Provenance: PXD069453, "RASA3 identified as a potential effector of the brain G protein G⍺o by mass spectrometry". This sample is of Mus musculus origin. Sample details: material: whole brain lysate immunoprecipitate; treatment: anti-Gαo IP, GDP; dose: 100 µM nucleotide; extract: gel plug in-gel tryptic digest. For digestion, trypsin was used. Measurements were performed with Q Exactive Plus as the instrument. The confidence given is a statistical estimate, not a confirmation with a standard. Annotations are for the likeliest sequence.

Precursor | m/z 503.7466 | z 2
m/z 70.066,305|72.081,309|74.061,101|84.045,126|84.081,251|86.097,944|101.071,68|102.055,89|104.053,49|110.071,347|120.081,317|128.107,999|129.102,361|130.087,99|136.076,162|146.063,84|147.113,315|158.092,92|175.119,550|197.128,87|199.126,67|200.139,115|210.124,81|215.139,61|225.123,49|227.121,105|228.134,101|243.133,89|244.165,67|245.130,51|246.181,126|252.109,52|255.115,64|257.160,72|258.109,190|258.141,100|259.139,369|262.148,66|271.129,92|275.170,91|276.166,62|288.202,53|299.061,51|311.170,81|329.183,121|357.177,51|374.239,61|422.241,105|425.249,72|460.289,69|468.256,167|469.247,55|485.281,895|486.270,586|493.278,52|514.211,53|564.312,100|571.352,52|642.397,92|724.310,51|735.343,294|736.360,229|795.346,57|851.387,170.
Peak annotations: y_1 at 147.11, y_2 at 275.17, y_3 at 422.24, y_4 at 493.28, y_5 at 564.31, y_7 at 736.36, y_8 at 851.39, b_2 at 271.13, b_5 at 514.21, y_1-H2O at 129.10, y_1-NH3 at 130.09, y_2-H2O at 257.16, y_2-NH3 at 258.14, a_1 at 128.11, a_2 at 243.13, int(DAA) at 258.11, imm. Q-NH3 at 84.05, imm. K-NH3 at 84.08, imm. L/I at 86.10, imm. Q at 101.07, imm. F at 120.08
Proposed peptide: [+42.0106]-LDGDAAFQK
Probability: 85%
Competing matches: anything else (15%)
PTMs: acetylation on the N-terminus
Monoisotopic mass: 1005.4767 Da
Mass error: +1.9 ppm
Intensity explained: 43%
Bonds covered: 7 of 8
Protein match: Ankyrin-2 (Ank2, Q8C8R3)
Protein positions: 3803-3811
Measured neutral mass: 1005.479 Da
Order not shown by the fragments: G3-D4